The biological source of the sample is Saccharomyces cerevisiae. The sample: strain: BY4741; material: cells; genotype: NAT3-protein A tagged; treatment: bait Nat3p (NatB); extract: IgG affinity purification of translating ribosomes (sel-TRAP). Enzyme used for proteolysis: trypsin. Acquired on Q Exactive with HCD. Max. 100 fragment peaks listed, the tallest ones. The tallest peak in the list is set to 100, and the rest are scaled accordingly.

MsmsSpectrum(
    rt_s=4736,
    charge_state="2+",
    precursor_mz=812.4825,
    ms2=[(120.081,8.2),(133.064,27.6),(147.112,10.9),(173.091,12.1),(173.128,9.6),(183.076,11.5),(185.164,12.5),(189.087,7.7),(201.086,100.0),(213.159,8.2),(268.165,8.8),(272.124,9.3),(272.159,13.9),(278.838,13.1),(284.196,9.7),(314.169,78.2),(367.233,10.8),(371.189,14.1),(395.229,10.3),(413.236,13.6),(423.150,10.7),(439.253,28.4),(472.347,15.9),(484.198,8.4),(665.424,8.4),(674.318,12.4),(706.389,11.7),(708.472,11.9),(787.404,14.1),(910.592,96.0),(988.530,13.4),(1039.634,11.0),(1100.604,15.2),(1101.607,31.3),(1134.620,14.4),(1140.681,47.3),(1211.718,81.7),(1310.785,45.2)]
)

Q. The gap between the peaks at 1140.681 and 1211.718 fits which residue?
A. Gap 71.037: alanine (A), residue mass 71.037.

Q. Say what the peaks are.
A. [(147.11, "y1 +K"), (472.35, "y4 +ILV"), (910.59, "y8"), (1039.63, "y9 +E"), (1140.68, "y10 +T"), (1211.72, "y11 +A"), (1310.79, "y12 +V"), (201.09, "b2 +EA"), (314.17, "b3 +I"), (413.24, "b4 +V"), (183.08, "b2-H2O"), (395.23, "b4-H2O"), (173.09, "a2"), (185.16, "int IV-CO"), (213.16, "int IV"), (272.16, "int VAT"), (284.20, "int AIV"), (439.25, "int PLLD"), (665.42, "int PLLDIL")]

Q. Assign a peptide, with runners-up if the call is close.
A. EAIVATEPLLDILVK - 99%

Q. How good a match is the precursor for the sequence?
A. Calculated m/z 812.4820 implies an error of +0.6 ppm.

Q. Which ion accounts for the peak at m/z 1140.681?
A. You are looking at y10 at m/z 1140.681, which corresponds to the last 10 residues (TEPLLDILVK), charge 1+.